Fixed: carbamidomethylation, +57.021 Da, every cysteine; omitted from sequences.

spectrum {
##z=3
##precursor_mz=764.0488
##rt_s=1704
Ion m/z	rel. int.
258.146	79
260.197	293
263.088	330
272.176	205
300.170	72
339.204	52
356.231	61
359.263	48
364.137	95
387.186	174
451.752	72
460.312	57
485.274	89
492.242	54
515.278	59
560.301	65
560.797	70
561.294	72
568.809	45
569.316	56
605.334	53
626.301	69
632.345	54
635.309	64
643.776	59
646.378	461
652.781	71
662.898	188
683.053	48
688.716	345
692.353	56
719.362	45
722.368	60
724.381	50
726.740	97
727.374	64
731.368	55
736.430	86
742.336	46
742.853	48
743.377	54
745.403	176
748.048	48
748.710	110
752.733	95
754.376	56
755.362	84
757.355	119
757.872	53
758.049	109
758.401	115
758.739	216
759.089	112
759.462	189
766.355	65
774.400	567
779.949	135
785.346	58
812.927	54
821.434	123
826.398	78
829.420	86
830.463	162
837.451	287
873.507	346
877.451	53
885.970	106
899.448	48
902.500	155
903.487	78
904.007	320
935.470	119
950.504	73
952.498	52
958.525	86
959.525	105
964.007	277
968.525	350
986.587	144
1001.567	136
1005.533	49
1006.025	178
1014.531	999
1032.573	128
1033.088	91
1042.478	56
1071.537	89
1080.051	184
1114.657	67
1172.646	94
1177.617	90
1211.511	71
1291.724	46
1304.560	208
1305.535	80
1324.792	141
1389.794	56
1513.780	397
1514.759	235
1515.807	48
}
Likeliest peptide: MMTGVEKPDEGELNIGETVKL (confidence 0.99)
Chemical formula: C97H164N24O35S2
Mass error: +0.6 ppm
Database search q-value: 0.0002
From protein: Energy-dependent translational throttle protein EttA (mac1, Q1DEU5)
Measured neutral mass: 2289.125 Da
Termini: one end was not made by the enzyme
Assignments: {"y19^2+": 1014.53, "y6": 646.38, "y14": 1513.78, "y8": 873.51, "b2": 263.09, "y2": 260.20, "y18^2+": 964.01, "b12": 1304.56, "y7": 759.46, "y20^2+": 1080.05, "y19-17^2+": 1006.03, "int(TGVE)": 387.19, "y9": 986.59, "y15^2+": 821.43, "parent-18^3+": 758.05, "y16^2+": 885.97, "b3": 364.14, "y11": 1172.65, "y20-17^2+": 1071.54, "int(TGV)": 258.15, "b12^2+": 652.78, "b12-18^2+": 643.78, "y4": 460.31, "y15-17^2+": 812.93, "y16-17^2+": 877.45, "y19-18^2+": 1005.53, "y3": 359.26}

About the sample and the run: The sample was taken from Myxococcus xanthus DK 1622. Sample details: strain: DK1622 background; material: cells. The protease here was trypsin. Fragmentation was carried out by HCD, with Orbitrap Exploris 480 as the instrument.